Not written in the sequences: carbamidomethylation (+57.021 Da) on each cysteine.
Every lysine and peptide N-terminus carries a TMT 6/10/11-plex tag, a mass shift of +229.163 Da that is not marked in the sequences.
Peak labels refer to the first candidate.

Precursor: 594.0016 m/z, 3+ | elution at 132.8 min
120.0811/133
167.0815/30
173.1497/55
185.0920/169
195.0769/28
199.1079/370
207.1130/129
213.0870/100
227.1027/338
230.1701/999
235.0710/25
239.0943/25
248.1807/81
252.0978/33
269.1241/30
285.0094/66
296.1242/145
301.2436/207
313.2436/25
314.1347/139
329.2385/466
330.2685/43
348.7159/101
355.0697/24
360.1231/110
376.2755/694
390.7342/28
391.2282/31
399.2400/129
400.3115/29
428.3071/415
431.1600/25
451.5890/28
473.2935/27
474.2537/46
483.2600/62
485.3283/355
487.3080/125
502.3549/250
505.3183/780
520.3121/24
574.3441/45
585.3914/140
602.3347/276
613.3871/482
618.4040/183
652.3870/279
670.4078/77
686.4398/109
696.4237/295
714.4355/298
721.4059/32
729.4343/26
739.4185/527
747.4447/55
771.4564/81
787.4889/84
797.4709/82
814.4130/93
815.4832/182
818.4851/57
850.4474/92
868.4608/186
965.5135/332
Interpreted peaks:
intact tag 230.1701
y2+ 505.3183
y1+ 376.2755
y4+ 739.4185
b4+ 613.3871
b1+ 329.2385
b2+ 428.3071
int. TP 199.1079
b3+ 485.3283
int. PE 227.1027
y6+ 965.5135
b5+ 714.4355
b5-H2O+ 696.4237
y3+ 652.3870
a1+ 301.2436
y5+ 868.4608
b6+ 815.4832
int. PES-H2O 296.1242
a4+ 585.3914
int. PES 314.1347
immonium F 120.0811
y2-H2O+ 487.3080
a5+ 686.4398
y5-H2O+ 850.4474
a6+ 787.4889
b6-H2O+ 797.4709
y6++ 483.2600
y6-H2O++ 474.2537
y4-H2O+ 721.4059
a2+ 400.3115
Candidate sequences:
1) VVGQTTPESFEK, 0.99
Elemental formula: C74[13C]8H132N16[15N]2O25
Precursor error: +0.5 ppm
Share of listed intensity explained: 77%
From protein: A-kinase anchor protein 12 (AKAP12, Q02952)
Position in protein: 1111-1122
Observed mass: 1778.983 Da
Stretches of unproven order: none

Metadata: Organism(s): Homo sapiens. Recorded for this sample: material: lung tissue; clinical group: never-smoker lung adenocarcinoma without EGFR or ALK alteration; extract: tryptic peptides, high-pH reversed-phase fraction, global proteome; fraction: 15. Protein cleavage by trypsin. For these measurements the instrument was Q Exactive and fragmentation was done by HCD.